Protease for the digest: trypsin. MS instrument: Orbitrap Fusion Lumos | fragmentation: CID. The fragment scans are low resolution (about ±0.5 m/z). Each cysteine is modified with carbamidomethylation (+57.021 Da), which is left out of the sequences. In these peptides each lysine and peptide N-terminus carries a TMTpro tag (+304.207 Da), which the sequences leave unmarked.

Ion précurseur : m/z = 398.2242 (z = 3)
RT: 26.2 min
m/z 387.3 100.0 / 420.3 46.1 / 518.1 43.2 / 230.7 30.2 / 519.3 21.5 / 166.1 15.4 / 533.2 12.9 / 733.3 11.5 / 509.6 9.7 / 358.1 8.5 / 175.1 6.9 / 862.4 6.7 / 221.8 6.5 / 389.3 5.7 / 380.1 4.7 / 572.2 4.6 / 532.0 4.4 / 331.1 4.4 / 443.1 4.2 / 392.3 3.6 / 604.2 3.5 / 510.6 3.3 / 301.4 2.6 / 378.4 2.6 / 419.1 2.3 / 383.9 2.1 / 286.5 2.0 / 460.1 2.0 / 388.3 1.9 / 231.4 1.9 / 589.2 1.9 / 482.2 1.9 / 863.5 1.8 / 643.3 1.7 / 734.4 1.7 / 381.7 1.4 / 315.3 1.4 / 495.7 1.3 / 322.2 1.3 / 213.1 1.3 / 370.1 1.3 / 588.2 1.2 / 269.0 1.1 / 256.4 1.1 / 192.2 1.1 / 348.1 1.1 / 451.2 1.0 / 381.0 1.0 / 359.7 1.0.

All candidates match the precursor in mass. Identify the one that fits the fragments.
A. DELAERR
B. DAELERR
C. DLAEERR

Selected: C, DLAEERR.

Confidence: confident
Fragment matches: 166.1 [y(2)²⁺]; 175.1 [y(1)]; 230.7 [y(3)²⁺]; 331.1 [y(2)]; 358.1 [b(4)-H2O²⁺]; 387.3 [y(6)²⁺]; 420.3 [b(1)]; 443.1 [y(3)-NH3]; 460.1 [y(3)]; 509.6 [b(6)²⁺]; 533.2 [b(2)]; 572.2 [y(4)-NH3]; 604.2 [b(3)]; 733.3 [b(4)]; 734.4 [b(4) isotope]; 862.4 [b(5)]; 863.5 [b(5) isotope]